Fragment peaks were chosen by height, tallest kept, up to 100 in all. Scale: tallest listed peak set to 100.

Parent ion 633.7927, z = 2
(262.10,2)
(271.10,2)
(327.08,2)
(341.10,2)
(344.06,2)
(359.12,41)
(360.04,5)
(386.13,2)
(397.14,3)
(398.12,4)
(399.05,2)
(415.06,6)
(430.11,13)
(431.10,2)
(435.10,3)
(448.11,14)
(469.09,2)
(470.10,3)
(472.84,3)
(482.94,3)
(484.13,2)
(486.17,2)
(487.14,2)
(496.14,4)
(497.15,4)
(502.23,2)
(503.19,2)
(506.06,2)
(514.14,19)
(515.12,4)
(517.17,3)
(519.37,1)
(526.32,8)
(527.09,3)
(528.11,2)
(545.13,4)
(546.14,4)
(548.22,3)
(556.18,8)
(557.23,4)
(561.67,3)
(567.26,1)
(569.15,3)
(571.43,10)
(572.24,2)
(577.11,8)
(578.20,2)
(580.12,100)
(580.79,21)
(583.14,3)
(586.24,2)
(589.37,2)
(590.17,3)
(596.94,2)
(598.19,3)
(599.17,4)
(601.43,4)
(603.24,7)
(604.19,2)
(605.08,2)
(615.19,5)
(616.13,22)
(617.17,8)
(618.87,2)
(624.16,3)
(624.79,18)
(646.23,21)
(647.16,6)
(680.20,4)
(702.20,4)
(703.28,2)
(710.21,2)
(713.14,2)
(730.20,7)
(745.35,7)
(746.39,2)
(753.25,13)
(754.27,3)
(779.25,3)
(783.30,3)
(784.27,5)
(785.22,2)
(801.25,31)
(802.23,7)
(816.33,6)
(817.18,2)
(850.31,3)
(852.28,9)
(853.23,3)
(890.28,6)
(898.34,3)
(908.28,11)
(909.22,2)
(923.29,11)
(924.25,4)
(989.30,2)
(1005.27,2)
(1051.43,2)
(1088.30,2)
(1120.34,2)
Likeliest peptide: unassigned
Observed mass: 1265.571 Da

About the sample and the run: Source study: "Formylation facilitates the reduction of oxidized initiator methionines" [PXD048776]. Material from Escherichia coli was analysed. The sample: method: C18 nanoLC, Orbitrap Fusion Lumos, positive mode, DDA CID. Peptides were produced with trypsin as the protease. The fragments were produced by CID. Expect fragment mass errors of up to 0.5 m/z.